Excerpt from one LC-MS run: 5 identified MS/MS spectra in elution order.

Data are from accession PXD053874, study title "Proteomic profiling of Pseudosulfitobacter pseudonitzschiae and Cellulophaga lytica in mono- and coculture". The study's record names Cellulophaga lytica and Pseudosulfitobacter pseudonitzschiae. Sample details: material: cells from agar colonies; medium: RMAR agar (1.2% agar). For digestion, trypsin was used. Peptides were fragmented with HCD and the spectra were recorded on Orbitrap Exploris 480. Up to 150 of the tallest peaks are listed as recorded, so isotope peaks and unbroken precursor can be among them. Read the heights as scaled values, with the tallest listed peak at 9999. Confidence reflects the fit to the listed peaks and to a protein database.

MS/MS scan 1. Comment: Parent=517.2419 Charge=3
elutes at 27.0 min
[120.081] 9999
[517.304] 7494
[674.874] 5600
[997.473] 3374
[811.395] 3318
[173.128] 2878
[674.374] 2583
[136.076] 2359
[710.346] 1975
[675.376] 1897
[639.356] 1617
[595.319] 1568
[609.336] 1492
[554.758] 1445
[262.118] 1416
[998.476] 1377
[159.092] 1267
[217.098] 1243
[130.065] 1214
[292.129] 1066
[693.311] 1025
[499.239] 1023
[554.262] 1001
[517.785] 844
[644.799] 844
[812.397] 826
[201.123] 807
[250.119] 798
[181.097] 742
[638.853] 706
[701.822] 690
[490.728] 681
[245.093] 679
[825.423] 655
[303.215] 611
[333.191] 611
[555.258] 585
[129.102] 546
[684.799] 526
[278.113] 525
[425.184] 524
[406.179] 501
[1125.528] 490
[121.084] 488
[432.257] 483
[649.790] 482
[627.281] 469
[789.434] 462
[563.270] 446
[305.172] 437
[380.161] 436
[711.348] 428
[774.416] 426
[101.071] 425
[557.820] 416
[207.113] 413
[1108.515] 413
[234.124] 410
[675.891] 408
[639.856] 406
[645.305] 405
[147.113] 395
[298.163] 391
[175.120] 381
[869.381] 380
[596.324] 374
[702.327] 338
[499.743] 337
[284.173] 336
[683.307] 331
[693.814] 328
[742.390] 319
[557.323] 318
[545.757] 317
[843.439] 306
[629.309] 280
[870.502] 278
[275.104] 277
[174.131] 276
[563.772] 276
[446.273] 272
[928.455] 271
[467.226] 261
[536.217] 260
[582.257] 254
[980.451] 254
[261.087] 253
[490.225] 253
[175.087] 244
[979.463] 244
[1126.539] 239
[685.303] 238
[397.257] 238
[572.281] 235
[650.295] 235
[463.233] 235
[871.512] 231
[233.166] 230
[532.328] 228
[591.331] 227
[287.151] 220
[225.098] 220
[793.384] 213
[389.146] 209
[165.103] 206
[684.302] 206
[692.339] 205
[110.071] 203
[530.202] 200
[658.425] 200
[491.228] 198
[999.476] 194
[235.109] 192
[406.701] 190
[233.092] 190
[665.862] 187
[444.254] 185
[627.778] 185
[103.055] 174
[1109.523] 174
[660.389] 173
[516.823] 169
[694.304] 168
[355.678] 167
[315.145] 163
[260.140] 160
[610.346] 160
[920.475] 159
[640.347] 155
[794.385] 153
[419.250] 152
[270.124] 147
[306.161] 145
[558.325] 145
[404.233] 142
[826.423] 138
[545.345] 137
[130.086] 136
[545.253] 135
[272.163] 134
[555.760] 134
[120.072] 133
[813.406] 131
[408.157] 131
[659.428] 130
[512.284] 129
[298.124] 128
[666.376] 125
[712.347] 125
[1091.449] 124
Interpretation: FNYQWTDYERK
Conf.: near certain
Fragment ions:
101.071,immonium Q
120.081,immonium F
121.084,immonium F isotope
129.102,y1-H2O
130.086,y1-NH3
136.076,immonium Y
147.113,y1
159.092,immonium W
234.124,a2
245.093,b2-NH3
250.119,NY-CO internal
262.118,b2
278.113,NY internal
287.151,QW-CO internal
292.129,YQ internal
298.163,y4++
303.215,y2
315.145,QW internal
355.678,y5++
408.157,b3-NH3
425.184,b3
432.257,y3
490.728,y7-NH3++
491.228,y7-NH3++ isotope
499.239,y7++
499.743,y7++ isotope
536.217,b4-NH3
554.262,y8-H2O++
554.758,y8-NH3++
555.258,y8-NH3++ isotope
555.760,y8-NH3++ 2nd isotope
563.270,y8++
563.772,y8++ isotope
595.319,y4
596.324,y4 isotope
644.799,y9++
645.305,y9++ isotope
692.339,y5-H2O
693.311,y5-NH3
701.822,y10++
702.327,y10++ isotope
710.346,y5
711.348,y5 isotope
712.347,y5 2nd isotope
793.384,y6-H2O
794.385,y6-H2O isotope
811.395,y6
812.397,y6 isotope
813.406,y6 2nd isotope
979.463,y7-H2O
980.451,y7-NH3
997.473,y7
998.476,y7 isotope
999.476,y7 2nd isotope
1108.515,y8-NH3
1109.523,y8-NH3 isotope
1125.528,y8
1126.539,y8 isotope

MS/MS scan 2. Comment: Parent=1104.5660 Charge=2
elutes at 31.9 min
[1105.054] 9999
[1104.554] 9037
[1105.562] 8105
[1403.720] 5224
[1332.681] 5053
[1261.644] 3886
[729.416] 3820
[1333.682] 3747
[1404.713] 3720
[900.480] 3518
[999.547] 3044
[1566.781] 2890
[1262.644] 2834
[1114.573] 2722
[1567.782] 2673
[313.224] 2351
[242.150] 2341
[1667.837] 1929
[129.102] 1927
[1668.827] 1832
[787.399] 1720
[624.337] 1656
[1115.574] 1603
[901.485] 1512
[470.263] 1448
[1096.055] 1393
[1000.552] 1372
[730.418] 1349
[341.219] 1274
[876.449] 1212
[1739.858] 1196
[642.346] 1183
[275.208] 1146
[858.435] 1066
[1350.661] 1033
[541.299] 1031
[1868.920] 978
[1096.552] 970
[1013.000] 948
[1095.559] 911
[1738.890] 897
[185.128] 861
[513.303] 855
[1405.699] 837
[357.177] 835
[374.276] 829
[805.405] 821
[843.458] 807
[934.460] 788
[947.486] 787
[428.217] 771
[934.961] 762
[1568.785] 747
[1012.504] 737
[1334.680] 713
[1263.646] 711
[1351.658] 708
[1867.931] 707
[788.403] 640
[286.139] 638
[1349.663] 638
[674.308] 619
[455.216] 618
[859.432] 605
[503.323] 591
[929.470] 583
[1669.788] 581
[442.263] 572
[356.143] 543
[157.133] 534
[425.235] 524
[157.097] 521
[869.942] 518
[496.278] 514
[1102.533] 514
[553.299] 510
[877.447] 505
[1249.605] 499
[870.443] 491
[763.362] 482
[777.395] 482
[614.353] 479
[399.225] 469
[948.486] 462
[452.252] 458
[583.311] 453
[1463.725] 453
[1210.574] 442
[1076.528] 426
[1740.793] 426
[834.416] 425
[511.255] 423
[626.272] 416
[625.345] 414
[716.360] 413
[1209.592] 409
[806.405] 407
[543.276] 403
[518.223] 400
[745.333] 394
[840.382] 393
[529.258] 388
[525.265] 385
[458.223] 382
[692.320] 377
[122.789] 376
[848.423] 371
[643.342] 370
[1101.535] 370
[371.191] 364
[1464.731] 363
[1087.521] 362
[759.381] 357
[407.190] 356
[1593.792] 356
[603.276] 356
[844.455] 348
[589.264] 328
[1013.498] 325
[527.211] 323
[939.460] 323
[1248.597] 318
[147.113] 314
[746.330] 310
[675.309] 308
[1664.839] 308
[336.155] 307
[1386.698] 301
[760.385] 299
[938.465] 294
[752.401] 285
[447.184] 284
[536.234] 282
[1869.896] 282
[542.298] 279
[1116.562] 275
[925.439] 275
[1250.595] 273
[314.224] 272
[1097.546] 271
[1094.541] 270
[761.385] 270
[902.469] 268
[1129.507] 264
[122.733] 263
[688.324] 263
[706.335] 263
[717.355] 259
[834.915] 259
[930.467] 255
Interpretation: ALGVEATYAAFDVGNPEEVKK
Conf.: near certain
Fragment ions:
129.102,y1-H2O
147.113,y1
157.097,GV internal
157.133,a2
185.128,b2
242.150,b3
275.208,y2
286.139,GVE internal
313.224,a4
314.224,a4 isotope
336.155,ATY internal
341.219,b4
356.143,PEE internal
357.177,GVEA internal
374.276,y3
399.225,LGVE internal
407.190,ATYA internal
452.252,b5-H2O
455.216,PEEV internal
470.263,b5
503.323,y4
513.303,a6
541.299,b6
542.298,b6 isotope
583.311,PEEVK internal
614.353,y5-H2O
624.337,b7-H2O
625.345,b7-H2O isotope
642.346,b7
729.416,y6
730.418,y6 isotope
787.399,b8-H2O
788.403,b8-H2O isotope
805.405,b8
806.405,b8 isotope
834.416,y15++
834.915,y15++ isotope
843.458,y7
844.455,y7 isotope
858.435,b9-H2O
859.432,b9-H2O isotope
869.942,y16++
870.443,y16++ isotope
876.449,b9
877.447,b9 isotope
900.480,y8
901.485,y8 isotope
929.470,b10-H2O
930.467,b10-H2O isotope
934.460,y17++
934.961,y17++ isotope
947.486,b10
948.486,b10 isotope
999.547,y9
1000.552,y9 isotope
1012.504,y19++
1013.000,y19++ isotope
1013.498,y19++ 2nd isotope
1095.559,precursor-H2O++
1096.055,precursor-NH3++
1096.552,precursor-NH3++ isotope
1114.573,y10
1115.574,y10 isotope
1209.592,b12
1261.644,y11
1262.644,y11 isotope
1263.646,y11 2nd isotope
1332.681,y12
1333.682,y12 isotope
1334.680,y12 2nd isotope
1386.698,y13-NH3
1403.720,y13
1404.713,y13 isotope
1566.781,y14
1567.782,y14 isotope
1568.785,y14 2nd isotope
1667.837,y15
1668.827,y15 isotope

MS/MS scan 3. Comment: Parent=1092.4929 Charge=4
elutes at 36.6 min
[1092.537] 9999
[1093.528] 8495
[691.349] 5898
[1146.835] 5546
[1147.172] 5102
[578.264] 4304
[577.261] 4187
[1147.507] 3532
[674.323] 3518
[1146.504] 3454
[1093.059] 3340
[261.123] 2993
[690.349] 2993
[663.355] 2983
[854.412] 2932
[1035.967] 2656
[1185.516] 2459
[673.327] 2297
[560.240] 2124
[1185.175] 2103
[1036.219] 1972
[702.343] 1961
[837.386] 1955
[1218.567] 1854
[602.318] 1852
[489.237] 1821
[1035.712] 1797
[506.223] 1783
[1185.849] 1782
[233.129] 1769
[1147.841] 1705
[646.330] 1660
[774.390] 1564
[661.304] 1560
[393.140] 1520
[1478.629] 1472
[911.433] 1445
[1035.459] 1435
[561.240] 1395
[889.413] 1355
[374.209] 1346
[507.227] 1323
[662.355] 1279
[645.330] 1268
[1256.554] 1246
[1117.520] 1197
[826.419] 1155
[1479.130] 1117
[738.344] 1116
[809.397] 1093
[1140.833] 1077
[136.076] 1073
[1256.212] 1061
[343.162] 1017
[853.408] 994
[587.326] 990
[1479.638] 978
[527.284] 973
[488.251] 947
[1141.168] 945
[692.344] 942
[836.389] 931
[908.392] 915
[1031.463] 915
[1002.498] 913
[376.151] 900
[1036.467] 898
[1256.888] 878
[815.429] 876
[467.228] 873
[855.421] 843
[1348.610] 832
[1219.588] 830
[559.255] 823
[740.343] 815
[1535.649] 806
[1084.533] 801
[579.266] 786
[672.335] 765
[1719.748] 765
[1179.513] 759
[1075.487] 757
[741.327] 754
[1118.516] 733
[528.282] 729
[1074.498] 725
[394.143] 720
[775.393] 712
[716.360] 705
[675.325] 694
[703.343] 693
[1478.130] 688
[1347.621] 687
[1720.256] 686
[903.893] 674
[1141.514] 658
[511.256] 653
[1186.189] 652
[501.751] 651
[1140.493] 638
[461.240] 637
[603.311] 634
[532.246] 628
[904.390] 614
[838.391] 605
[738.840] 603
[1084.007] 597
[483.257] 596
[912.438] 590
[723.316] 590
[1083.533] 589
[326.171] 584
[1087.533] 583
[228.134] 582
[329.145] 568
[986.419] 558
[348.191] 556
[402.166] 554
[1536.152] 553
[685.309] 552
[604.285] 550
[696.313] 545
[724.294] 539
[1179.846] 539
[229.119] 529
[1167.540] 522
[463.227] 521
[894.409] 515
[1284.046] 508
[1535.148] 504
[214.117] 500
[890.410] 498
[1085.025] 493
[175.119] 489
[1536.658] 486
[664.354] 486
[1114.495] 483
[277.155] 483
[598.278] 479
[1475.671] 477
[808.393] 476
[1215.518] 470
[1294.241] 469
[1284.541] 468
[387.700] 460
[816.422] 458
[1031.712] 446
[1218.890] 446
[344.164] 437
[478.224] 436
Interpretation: LDPYINVDPGTLNPYEHGEC[+71.0371]YVTDDGAETDLDLGHYER
Conf.: very likely
Fragment ions:
136.076,immonium Y
175.119,y1
229.119,b2
326.171,b3
329.145,NVD internal
374.209,PYI internal
376.151,DPY internal
387.700,y6++
461.240,a4
467.228,y3
483.257,PGTLN internal
488.251,PYIN internal
489.237,b4
501.751,y8++
602.318,b5
604.285,y4
661.304,y5
674.323,y11++
702.343,PYINVD internal
703.343,PYINVD internal isotope
716.360,b6
738.344,y13++
738.840,y13++ isotope
774.390,y6
775.393,y6 isotope
815.429,b7
889.413,y7
890.410,y7 isotope
903.893,y16++
904.390,y16++ isotope
1002.498,y8
1035.459,y36++++
1035.712,y36++++ isotope
1035.967,y36++++ 2nd isotope
1036.219,y36++++ 3rd isotope
1084.533,b10
1117.520,y9
1118.516,y9 isotope
1146.504,y30+++
1146.835,y30+++ isotope
1147.172,y30+++ 2nd isotope
1147.507,y30+++ 3rd isotope
1218.567,y10
1347.621,y11
1475.671,y13
1478.130,y25++
1478.629,y25++ isotope
1479.130,y25++ 2nd isotope
1479.638,y25++ 3rd isotope
1535.148,y26++
1535.649,y26++ isotope
1536.152,y26++ 2nd isotope
1536.658,y26++ 3rd isotope

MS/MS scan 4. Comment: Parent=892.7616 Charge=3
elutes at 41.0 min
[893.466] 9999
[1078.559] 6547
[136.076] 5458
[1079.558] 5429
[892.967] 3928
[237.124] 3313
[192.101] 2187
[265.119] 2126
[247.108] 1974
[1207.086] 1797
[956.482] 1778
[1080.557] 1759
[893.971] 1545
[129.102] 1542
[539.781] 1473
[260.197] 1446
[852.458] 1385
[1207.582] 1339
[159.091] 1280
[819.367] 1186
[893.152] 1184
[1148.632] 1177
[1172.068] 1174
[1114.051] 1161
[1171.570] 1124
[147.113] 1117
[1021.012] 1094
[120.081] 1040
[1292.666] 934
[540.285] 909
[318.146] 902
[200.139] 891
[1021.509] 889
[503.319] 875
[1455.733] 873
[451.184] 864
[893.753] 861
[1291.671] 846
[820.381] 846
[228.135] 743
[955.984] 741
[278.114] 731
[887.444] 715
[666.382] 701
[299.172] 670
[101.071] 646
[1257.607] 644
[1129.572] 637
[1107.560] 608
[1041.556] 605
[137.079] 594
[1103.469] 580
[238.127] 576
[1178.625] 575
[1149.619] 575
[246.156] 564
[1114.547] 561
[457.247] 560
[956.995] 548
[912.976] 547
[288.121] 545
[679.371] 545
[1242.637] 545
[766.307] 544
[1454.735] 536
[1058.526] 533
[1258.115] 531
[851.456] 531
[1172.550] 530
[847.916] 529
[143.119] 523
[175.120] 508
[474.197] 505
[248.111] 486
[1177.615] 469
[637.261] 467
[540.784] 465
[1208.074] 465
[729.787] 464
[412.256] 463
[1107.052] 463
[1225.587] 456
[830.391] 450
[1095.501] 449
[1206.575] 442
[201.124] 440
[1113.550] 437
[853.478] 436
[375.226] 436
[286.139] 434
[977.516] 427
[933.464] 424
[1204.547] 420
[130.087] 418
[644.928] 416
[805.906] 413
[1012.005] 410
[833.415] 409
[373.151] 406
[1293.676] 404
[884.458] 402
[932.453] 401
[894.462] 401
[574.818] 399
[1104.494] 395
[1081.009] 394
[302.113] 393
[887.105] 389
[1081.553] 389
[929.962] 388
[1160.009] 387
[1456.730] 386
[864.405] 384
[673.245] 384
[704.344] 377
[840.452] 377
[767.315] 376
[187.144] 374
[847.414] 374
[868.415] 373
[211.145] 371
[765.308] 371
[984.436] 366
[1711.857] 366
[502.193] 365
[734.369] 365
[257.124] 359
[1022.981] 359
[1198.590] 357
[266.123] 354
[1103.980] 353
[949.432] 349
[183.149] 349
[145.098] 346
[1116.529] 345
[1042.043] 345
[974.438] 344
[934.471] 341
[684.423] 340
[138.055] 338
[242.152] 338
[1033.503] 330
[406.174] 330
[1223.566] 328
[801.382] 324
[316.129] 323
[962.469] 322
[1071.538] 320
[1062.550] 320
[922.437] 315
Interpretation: YTADWESLQQYNVPEWYKDLK
Conf.: near certain
Fragment ions:
101.071,immonium Q
129.102,y1-H2O
130.087,y1-NH3
136.076,immonium Y
137.079,immonium Y isotope
147.113,y1
159.091,immonium W
201.124,SL internal
237.124,a2
238.127,a2 isotope
242.152,LQ internal
247.108,b2-H2O
248.111,b2-H2O isotope
257.124,QQ internal
260.197,y2
265.119,b2
266.123,b2 isotope
278.114,YN internal
288.121,TAD internal
302.113,DW internal
316.129,WE internal
318.146,b3-H2O
373.151,ADW internal
375.226,y3
406.174,QYN internal
451.184,b4
474.197,TADW internal
502.193,ADWE internal
503.319,y4
539.781,y8++
540.285,y8++ isotope
540.784,y8++ 2nd isotope
637.261,b5
666.382,y5
704.344,PEWYK internal
766.307,b6
767.315,b6 isotope
819.367,PEWYKD internal
847.414,y13-NH3++
847.916,y13-NH3++ isotope
852.458,y6
955.984,y15++
1012.005,y16-NH3++
1078.559,y8
1079.558,y8 isotope
1080.557,y8 2nd isotope
1081.553,y8 3rd isotope
1113.550,y17++
1206.575,y19++
1291.671,y10
1292.666,y10 isotope
1293.676,y10 2nd isotope
1454.735,y11
1455.733,y11 isotope
1456.730,y11 2nd isotope

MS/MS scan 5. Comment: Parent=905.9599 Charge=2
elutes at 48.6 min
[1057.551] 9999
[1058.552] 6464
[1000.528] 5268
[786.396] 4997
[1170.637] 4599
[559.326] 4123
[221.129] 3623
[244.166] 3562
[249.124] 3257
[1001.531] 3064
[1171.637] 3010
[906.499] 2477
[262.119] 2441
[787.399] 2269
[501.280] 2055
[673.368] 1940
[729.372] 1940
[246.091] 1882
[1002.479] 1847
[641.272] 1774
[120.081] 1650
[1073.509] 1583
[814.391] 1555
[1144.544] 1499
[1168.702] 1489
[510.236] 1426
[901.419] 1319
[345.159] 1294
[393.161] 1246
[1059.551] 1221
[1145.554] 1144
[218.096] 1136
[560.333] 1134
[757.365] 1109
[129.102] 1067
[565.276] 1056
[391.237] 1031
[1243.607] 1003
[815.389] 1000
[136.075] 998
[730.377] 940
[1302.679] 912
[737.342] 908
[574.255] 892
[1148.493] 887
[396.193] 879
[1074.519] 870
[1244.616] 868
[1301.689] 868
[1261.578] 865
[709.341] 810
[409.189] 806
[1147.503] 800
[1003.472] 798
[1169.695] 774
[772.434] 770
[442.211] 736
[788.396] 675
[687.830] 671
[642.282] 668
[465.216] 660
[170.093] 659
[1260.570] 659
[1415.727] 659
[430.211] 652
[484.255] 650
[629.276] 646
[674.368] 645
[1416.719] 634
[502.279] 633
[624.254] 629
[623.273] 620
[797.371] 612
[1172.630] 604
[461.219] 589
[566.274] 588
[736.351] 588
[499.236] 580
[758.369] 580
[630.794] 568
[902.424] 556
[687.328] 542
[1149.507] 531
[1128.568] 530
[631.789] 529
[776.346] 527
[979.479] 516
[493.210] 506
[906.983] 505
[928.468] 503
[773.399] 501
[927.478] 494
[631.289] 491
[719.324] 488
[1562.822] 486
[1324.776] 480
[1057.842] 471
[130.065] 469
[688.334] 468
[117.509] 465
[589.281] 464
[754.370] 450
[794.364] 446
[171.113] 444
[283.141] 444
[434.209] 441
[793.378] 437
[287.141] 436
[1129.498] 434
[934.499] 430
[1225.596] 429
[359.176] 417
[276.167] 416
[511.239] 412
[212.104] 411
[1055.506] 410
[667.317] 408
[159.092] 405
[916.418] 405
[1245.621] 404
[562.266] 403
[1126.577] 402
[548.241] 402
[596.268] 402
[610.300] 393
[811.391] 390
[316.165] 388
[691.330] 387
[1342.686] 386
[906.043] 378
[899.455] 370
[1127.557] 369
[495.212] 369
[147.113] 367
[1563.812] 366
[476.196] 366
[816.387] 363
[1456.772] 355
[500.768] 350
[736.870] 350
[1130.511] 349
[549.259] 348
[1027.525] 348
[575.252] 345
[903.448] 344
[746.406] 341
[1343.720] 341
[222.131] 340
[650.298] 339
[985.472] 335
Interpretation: TFFNMLGPMVNPAFPK
Conf.: near certain
Fragment ions:
120.081,immonium F
129.102,y1-H2O
147.113,y1
171.113,LG internal
212.104,NP internal
221.129,a2
222.131,a2 isotope
244.166,y2
249.124,b2
262.119,FN internal
283.141,NPA internal
316.165,PAF internal
359.176,NML internal
391.237,y3
393.161,FNM internal
396.193,b3
409.189,FFN internal
430.211,NPAF internal
442.211,PMVN internal
493.210,b4-NH3
500.768,y9++
510.236,b4
511.239,b4 isotope
559.326,y5
560.333,y5 isotope
610.300,PMVNPA internal
623.273,b5-H2O
624.254,b5-NH3
641.272,b5
673.368,y6
674.368,y6 isotope
736.351,b6-H2O
737.342,b6-NH3
754.370,b6
772.434,y7
793.378,b7-H2O
794.364,b7-NH3
811.391,b7
1000.528,y9
1001.531,y9 isotope
1057.551,y10
1058.552,y10 isotope
1059.551,y10 2nd isotope
1170.637,y11
1171.637,y11 isotope
1301.689,y12
1415.727,y13
1416.719,y13 isotope
Probable second peptide in the scan: NMVTGAAQMDGAILVVAATDGPMPQTR/3 at m/z 905.78, with b2 246.091, y2 276.167, b3 345.159, y4 501.280, y6 729.372, y7 786.396, y8 901.419, y10 1073.509, y11 1144.544, y12 1243.607, b13 1260.570, y13 1342.686